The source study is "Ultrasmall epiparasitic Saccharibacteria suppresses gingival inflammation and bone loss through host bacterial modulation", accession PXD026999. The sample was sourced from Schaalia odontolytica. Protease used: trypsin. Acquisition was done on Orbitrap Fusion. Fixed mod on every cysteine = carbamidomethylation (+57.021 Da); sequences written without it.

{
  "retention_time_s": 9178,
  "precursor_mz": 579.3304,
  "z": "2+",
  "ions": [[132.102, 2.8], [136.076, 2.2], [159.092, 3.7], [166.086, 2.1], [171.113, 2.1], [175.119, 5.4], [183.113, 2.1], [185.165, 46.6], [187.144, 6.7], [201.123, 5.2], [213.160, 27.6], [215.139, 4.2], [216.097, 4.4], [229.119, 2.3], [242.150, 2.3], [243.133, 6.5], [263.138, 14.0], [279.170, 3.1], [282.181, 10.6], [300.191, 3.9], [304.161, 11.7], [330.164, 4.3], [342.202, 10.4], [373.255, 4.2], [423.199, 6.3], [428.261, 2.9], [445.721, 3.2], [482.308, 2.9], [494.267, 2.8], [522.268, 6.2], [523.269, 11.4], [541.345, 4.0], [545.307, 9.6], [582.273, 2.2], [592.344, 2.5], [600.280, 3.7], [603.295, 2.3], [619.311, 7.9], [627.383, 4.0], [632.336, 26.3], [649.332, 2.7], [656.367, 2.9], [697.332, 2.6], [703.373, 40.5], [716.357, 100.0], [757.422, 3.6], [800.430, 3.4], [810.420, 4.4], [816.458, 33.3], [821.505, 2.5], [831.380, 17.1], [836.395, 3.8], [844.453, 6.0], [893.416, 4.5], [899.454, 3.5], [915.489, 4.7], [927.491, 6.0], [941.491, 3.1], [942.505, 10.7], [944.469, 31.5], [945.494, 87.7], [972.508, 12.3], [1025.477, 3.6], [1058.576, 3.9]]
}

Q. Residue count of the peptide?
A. Its length is 11 residues.

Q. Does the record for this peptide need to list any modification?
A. No, there is none to report.

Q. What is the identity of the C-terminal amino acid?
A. Arginine [R].

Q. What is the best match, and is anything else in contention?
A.
#1 VIELASGDVVR (confidence 99%)

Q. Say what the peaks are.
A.
175.119  y1
373.255  y3
545.307  y5
632.336  y6
703.373  y7
816.458  y8
945.494  y9
1058.576  y10
213.160  b2
342.202  b3
927.491  y9-H2O
185.165  a2
215.139  internal IE-CO
216.097  internal ASG
243.133  internal IE